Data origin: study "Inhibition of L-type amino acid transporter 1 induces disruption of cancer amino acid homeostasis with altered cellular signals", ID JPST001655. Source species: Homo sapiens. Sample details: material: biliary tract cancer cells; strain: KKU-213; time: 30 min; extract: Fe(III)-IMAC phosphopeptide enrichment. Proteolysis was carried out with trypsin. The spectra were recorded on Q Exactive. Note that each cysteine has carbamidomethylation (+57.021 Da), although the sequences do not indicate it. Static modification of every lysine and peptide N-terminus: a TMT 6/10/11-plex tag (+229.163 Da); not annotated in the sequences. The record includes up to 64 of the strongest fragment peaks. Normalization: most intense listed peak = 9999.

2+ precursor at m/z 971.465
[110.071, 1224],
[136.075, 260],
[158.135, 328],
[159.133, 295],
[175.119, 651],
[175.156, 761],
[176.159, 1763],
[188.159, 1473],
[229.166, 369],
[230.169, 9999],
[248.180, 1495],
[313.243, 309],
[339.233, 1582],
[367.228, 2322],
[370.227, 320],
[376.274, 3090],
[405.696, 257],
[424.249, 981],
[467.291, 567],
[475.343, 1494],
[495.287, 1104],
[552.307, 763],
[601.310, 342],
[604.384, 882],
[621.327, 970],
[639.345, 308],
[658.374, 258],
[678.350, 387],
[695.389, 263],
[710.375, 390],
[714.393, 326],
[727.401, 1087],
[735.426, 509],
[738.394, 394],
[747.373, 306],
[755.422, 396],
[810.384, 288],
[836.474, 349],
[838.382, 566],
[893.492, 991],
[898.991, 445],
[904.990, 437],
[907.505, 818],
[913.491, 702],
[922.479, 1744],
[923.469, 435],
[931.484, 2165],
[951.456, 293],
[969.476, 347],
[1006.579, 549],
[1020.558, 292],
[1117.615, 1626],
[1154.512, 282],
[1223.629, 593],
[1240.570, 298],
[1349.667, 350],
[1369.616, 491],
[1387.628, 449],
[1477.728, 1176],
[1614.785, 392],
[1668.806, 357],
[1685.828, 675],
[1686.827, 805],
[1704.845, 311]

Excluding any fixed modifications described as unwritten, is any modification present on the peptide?
Yes. Modification list: phosphorylation on S5.

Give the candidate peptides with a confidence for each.
  HGAGS(ph)GCLGTMEVK, 90%

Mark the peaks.
110.071 immonium H | 230.169 tag ion | 339.233 a1 | 367.228 b1 | 376.274 y1 | 424.249 b2 | 467.291 a3 | 475.343 y2 | 495.287 b3 | 552.307 b4 | 604.384 y3 | 621.327 b5-H3PO4 | 678.350 b6-H3PO4 | 735.426 y4 | 836.474 y5 | 838.382 b7-H3PO4 | 893.492 y6 | 922.479 p-H3PO4 2+ | 951.456 b8-H3PO4 | 1006.579 y7 | 1223.629 y9 | 1240.570 b11-H3PO4 | 1349.667 y11-H3PO4 | 1369.616 b12-H3PO4 | 1477.728 y13-H3PO4

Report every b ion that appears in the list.
b1, b2, b3 and b4.

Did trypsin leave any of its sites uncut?
None.